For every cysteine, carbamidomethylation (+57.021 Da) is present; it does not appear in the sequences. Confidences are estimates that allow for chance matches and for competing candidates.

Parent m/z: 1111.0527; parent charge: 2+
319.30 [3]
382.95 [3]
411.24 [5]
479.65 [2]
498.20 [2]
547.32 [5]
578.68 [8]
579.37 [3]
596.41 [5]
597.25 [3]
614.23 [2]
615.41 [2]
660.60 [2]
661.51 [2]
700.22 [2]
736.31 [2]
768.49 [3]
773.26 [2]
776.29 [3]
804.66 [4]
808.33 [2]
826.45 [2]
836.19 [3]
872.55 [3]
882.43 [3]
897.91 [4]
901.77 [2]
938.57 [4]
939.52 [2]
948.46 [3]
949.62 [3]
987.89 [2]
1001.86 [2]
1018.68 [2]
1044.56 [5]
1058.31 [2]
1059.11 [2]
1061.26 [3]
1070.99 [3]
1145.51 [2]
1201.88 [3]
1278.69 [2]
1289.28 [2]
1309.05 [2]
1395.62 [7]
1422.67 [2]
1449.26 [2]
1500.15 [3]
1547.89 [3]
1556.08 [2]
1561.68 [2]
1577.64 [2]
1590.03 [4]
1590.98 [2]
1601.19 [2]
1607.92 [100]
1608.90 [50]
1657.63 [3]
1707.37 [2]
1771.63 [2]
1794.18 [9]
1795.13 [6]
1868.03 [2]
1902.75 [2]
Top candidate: QEGISVPDSYTGDVILLDGSR - 99%
Mods: none
Chemical formula: C95H153N25O36
Monoisotopic mass: 2220.0910 Da
Precursor error: -0.1 ppm
Order not shown by the fragments: Q1-I4, S5-V6, P7-D8, S9-Y10, G12-D13, V14-I15, L17-D18, G19-R21
Peak identities:
y3	319.30
b4-17	411.24
b5-17	498.20
y5	547.32
b6-18	596.41
b6	614.23
y15^2	804.66
b8-18	808.33
b8	826.45
y8	872.55
y10	1044.56
y11	1145.51
y13	1395.62
b15	1561.68
y15	1607.92
y15 isotope	1608.90
y17	1794.18
y17 isotope	1795.13

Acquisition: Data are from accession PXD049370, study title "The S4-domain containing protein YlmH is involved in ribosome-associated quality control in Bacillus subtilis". Organism: Bacillus subtilis subsp. subtilis str. 168. Sample details: strain: 168; material: cells; medium: LB; extract: anti-FLAG affinity pull-down, in-gel tryptic digest. The digestion used trypsin. Data were collected on Q Exactive Plus. Expect fragment mass errors of up to 0.5 m/z.